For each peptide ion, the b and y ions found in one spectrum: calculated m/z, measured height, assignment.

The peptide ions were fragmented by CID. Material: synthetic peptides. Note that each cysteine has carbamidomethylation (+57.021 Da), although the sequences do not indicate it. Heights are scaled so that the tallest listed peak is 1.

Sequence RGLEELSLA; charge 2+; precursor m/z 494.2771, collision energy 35
203.1390,0.18 [y2] 290.1711,0.11 [y3] 349.6952,0.02 [b6++] 393.2112,0.16 [b7++] 403.2551,0.05 [y4]
449.7533,1.00 [b8++] 456.2565,0.04 [b4] 532.2977,0.02 [y5] 585.2991,0.07 [b5] 698.3832,0.30 [b6]
785.4152,0.55 [b7] 898.4993,0.12 [b8]

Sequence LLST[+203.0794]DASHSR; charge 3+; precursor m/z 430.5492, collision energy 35
175.1190,0.01 [y1] 200.1086,0.03 [y3++] 227.1754,0.22 [b2] 262.1510,0.02 [y2] 279.1432,0.02 [y5++]
336.6566,0.03 [y6++] 399.2099,0.02 [y3] 486.2419,0.01 [y4] 532.2361,1.00 [y8++] 557.2791,0.02 [y5]
558.2644,0.01 [b9++] 588.7782,0.10 [y9++] 672.3060,0.04 [y6]

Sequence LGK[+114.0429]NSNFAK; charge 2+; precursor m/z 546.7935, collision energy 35
218.1499,0.07 [y2] 365.2183,0.08 [y3] 413.2507,0.29 [b3] 461.7407,0.64 [y7++] 473.7407,0.01 [b8++]
479.2613,0.06 [y4] 490.2514,1.00 [y8++] 527.2936,0.07 [b4] 566.2933,0.16 [y5] 614.3256,0.02 [b5]
680.3362,0.40 [y6] 728.3686,0.03 [b6] 875.4370,0.07 [b7] 922.4741,0.04 [y7] 946.4741,0.12 [b8]
979.4955,0.06 [y8]